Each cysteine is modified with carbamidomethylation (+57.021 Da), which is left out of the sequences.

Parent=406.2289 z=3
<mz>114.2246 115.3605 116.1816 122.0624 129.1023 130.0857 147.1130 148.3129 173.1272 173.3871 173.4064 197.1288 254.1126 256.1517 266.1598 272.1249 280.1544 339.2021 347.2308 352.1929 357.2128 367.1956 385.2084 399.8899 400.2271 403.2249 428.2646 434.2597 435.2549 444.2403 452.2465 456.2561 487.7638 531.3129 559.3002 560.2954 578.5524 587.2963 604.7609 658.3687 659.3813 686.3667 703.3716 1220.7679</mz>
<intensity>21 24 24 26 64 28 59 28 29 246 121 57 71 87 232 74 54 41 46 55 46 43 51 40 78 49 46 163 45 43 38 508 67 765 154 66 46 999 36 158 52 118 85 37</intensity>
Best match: VRAEMVPSSLK
Conf.: 0.99
Molecular formula: C52H93N15O16S
Monoisotopic mass: 1215.6645 Da
Precursor mass error: +0.3 ppm
Intensity explained: 72%
Cleavages seen: 7 of 10
Protein match: Miniconductance mechanosensitive channel MscM (mscM, A0A0D8FUT0)
Protein's organism: Ferrimicrobium acidiphilum
Observed mass: 1215.665 Da
Stretches of unproven order: R2-E4, S9-L10
Peak annotations:
* 129.1023 = y1-H2O
* 130.0857 = y1-NH3
* 147.1130 = y1
* 197.1288 = internal VP
* 254.1126 = internal PSS-H2O
* 266.1598 = y5++
* 272.1249 = internal PSS
* 347.2308 = y3
* 385.2084 = internal PSSL
* 400.2271 = p-H2O+++
* 428.2646 = a4
* 434.2597 = y4
* 456.2561 = b4
* 531.3129 = y5
* 559.3002 = y10++
* 587.2963 = b5
* 658.3687 = a6
* 686.3667 = b6

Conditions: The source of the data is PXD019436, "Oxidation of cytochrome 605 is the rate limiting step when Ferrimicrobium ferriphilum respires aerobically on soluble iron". The sample was obtained from Ferrimicrobium acidiphilum DSM 19497. Sample conditions: run type: fraction series; strain: DSM 19497; material: cells; fraction: basic reverse phase fraction 08. Protease for the digest: trypsin. Instrument: Orbitrap Fusion (fragmentation by HCD).